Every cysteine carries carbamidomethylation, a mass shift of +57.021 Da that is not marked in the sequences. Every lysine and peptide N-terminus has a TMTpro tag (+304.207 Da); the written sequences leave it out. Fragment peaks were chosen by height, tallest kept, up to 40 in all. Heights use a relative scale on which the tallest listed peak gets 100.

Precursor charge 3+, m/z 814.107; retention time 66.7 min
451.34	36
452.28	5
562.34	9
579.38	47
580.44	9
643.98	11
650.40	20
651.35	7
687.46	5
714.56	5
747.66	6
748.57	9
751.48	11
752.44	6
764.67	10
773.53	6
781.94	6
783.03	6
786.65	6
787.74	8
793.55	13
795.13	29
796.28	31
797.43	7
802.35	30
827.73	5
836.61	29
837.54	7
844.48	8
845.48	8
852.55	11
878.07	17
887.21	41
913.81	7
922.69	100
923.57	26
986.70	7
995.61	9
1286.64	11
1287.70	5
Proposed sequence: DPIDVDLDVSNTTTAQK
Est. probability: 90%
Also possible: nothing close
Modified residues: only the fixed ones
Theoretical neutral mass: 2439.2990 Da
Cleavages seen: 8 of 16
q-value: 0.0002
Protein's organism: Homo sapiens
Residues whose order the peaks leave open: D1-V5, D6-V9, N11-T12
Matched peaks: 451.34 y1, 452.28 y1 M+1, 562.34 y2-NH3, 579.38 y2, 580.44 y2 M+1, 643.98 b9^2, 650.40 y3, 651.35 y3 M+1, 687.46 b10^2, 751.48 y4, 752.44 y4 M+1, 795.13 b12^2, 836.61 b13-H2O^2, 844.48 b5, 845.48 b13^2, 852.55 y5, 887.21 b14-H2O^2, 922.69 b15-H2O^2, 986.70 b16-H2O^2, 995.61 b16^2, 1286.64 b9, 1287.70 b9 M+1

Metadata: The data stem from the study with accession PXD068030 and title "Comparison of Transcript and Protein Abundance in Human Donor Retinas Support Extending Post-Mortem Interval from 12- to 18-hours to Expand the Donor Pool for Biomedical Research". The material is from Homo sapiens. Conditions of this sample: material: retina (macular punch inferior to fovea); mixed in multiplex: post-mortem interval 12 h and 18 h, 7 donors; fraction: high pH fraction 21% acetonitrile. Digestion enzyme: trypsin. The mass spectrometer used was Orbitrap Eclipse, with CID as the fragmentation method. The fragment scans are low resolution (about ±0.5 m/z).